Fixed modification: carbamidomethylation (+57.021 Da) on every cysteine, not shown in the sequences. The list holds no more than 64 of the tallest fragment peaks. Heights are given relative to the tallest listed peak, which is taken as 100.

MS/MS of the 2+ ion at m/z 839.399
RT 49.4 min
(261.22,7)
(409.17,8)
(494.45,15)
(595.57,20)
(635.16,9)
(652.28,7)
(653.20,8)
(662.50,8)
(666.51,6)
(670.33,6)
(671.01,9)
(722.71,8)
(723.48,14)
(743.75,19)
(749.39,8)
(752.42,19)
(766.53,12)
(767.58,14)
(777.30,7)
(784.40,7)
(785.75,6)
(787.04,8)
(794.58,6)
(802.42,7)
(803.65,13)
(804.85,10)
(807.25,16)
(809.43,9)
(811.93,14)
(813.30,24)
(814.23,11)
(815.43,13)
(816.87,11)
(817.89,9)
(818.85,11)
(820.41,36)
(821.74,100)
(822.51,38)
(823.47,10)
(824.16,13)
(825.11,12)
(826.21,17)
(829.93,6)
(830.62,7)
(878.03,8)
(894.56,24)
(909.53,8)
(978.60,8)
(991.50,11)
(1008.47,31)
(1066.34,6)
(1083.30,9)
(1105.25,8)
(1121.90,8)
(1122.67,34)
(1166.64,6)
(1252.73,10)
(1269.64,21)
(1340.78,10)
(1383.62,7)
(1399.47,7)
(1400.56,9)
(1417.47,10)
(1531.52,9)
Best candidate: SSYAFNNGNGATNLNK(+6) (99%)
Formula: C64[13C]6H106N22O26
Calculated mass: 1676.7850 Da
Explained intensity: 41%
Source protein: Deadenylation-dependent mRNA-decapping factor PAT1 (PAT1, P25644)
Neutral mass: 1676.783 Da
Peak labels:
409.17	b4+
494.45	y4+
595.57	y5+
652.28	b6-H2O+
653.20	b6-NH3+
666.51	y6+
670.33	b6+
671.01	y13++
723.48	y7+
752.42	y14++
766.53	b7-H2O+
784.40	b7+
787.04	y15-H2O++
820.41	y8-NH3+
830.62	parent-H2O++
894.56	y9+
991.50	y10-NH3+
1008.47	y10+
1066.34	b11-NH3+
1083.30	b11+
1122.67	y11+
1166.64	b12-H2O+
1252.73	y12-NH3+
1269.64	y12+
1340.78	y13+
1383.62	a14+

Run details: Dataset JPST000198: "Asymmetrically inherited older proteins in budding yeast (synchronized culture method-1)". The biological source of the sample is Saccharomyces cerevisiae. Conditions of this sample: material: mother cells; treatment: alpha-factor synchronization; time: one cell cycle after G1 release; fraction: fraction 21. Digestion: trypsin. The instrument used was LTQ Orbitrap. Low-resolution MS/MS; allow 0.5 m/z on fragment masses.